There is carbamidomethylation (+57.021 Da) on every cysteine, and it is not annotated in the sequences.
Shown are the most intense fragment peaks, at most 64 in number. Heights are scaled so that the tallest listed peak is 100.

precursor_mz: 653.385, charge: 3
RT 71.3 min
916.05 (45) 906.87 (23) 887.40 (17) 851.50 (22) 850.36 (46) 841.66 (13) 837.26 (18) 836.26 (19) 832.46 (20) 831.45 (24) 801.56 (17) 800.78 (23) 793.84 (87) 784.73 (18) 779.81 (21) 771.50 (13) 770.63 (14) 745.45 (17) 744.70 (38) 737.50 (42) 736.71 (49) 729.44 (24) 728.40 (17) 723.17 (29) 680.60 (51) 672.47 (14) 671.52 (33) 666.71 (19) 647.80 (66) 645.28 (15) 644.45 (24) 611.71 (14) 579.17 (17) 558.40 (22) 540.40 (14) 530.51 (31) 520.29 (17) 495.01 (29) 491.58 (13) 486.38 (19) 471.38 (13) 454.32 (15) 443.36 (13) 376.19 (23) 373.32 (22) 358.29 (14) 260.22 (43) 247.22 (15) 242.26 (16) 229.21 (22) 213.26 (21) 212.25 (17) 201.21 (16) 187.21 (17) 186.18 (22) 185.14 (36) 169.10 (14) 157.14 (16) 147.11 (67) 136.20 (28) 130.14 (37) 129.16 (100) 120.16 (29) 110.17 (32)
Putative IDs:
1. KGTAISLVEAHDHLLLLK	99%
Calculated mass: 1957.1360 Da
Bond coverage: 14 of 17
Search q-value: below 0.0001
Annotated peaks:
916.05 (45)(?) 906.87 (23)(b17²⁺ or y17-H2O²⁺) 887.40 (17)(y16²⁺) 851.50 (22)(?) 850.36 (46)(b16²⁺) 841.66 (13)(?) 837.26 (18)(?) 836.26 (19)(?) 832.46 (20)(?) 831.45 (24)(?) 801.56 (17)(?) 800.78 (23)(?) 793.84 (87)(b15²⁺) 784.73 (18)(?) 779.81 (21)(?) 771.50 (13)(?) 770.63 (14)(b8) 745.45 (17)(?) 744.70 (38)(y13²⁺) 737.50 (42)(?) 736.71 (49)(y6) 729.44 (24)(?) 728.40 (17)(?) 723.17 (29)(?) 680.60 (51)(b13²⁺) 672.47 (14)(b7 M+1) 671.52 (33)(b7) 666.71 (19)(?) 647.80 (66)(prec-H2O³⁺) 645.28 (15)(?) 644.45 (24)(y11²⁺) 611.71 (14)(?) 579.17 (17)(?) 558.40 (22)(b6) 540.40 (14)(b6-H2O) 530.51 (31)(y9²⁺) 520.29 (17)(?) 495.01 (29)(y8²⁺) 491.58 (13)(?) 486.38 (19)(y4) 471.38 (13)(b5) 454.32 (15)(b5-NH3 or b13³⁺) 443.36 (13)(?) 376.19 (23)(?) 373.32 (22)(y3) 358.29 (14)(b4) 260.22 (43)(y2) 247.22 (15)(?) 242.26 (16)(y2-H2O) 229.21 (22)(?) 213.26 (21)(?) 212.25 (17)(?) 201.21 (16)(?) 187.21 (17)(?) 186.18 (22)(?) 185.14 (36)(?) 169.10 (14)(b2-NH3) 157.14 (16)(?) 147.11 (67)(y1) 136.20 (28)(?) 130.14 (37)(?) 129.16 (100)(y1-H2O) 120.16 (29)(?) 110.17 (32)(imm(H))

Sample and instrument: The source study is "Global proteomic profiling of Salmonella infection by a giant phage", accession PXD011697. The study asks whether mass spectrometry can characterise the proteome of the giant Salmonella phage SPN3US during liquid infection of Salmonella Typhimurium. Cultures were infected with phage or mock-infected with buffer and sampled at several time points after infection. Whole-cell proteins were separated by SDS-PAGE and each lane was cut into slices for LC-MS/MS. The protease here was trypsin. The spectra were recorded on Orbitrap Fusion Lumos. Fragments were measured at unit resolution, so match them within 0.5 m/z.